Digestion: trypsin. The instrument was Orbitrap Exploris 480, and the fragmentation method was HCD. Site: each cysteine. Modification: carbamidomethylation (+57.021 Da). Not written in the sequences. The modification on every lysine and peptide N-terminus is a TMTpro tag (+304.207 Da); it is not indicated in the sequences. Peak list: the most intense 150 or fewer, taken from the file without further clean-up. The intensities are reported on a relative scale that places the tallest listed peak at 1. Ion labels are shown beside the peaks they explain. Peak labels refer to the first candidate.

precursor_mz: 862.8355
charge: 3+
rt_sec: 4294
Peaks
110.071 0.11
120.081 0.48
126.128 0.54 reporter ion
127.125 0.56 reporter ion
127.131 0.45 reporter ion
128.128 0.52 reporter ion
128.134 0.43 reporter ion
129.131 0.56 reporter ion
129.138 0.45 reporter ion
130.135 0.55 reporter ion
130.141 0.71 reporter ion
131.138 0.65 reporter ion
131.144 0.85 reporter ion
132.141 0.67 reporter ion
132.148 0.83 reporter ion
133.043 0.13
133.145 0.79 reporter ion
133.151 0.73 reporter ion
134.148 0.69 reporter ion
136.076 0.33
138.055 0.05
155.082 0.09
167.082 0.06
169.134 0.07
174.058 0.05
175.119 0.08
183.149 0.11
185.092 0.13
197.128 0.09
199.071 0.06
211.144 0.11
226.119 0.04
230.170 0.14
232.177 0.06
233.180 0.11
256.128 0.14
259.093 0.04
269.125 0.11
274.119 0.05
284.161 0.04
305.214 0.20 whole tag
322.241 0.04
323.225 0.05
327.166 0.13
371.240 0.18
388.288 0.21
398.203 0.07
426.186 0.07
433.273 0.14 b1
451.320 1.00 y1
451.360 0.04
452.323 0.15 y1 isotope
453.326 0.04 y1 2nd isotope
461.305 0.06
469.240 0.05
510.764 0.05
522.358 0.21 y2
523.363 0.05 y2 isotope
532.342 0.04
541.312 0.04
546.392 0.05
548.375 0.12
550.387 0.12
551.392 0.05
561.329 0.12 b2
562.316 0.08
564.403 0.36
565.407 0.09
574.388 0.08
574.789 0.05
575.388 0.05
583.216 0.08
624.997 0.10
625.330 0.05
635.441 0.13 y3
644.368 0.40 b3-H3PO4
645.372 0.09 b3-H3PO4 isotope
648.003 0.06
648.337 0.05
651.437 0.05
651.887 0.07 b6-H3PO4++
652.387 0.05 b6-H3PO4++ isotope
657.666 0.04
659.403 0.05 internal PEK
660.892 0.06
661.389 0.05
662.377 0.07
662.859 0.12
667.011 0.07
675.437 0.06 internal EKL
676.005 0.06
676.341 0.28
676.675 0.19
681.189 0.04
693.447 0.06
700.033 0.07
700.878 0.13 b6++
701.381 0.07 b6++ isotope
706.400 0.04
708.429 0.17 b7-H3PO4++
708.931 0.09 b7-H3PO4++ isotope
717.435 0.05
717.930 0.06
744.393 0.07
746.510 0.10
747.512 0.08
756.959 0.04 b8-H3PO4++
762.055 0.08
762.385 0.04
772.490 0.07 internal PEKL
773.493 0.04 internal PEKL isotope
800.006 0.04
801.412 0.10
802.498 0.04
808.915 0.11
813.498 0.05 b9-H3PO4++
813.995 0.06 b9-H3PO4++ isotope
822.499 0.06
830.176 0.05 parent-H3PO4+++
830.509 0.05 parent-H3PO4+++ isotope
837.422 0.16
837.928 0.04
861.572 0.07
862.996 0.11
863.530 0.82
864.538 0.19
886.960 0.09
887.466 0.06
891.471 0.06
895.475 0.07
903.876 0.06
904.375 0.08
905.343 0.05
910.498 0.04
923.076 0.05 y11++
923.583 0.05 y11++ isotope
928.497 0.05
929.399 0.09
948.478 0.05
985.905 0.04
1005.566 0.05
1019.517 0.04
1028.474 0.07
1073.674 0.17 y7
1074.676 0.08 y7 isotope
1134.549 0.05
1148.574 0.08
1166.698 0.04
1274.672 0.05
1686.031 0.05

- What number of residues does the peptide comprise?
  14 amino acid residues.

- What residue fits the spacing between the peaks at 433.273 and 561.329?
  Gap of 128.056 observed, consistent with residue mass 128.059 for glutamine (Q).

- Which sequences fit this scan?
  - QQT[Phospho]PEKLPIPMIAK | 99%

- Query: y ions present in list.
  y1, y2, y3, y7 and y11.

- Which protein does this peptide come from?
  Serine/threonine-protein kinase greatwall (MASTL, Q96GX5), residues 517 to 530.

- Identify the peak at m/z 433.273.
  mz=433.273; ion=b1; description=the first residue (Q), charge 1+

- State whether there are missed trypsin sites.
  1 missed: after K6.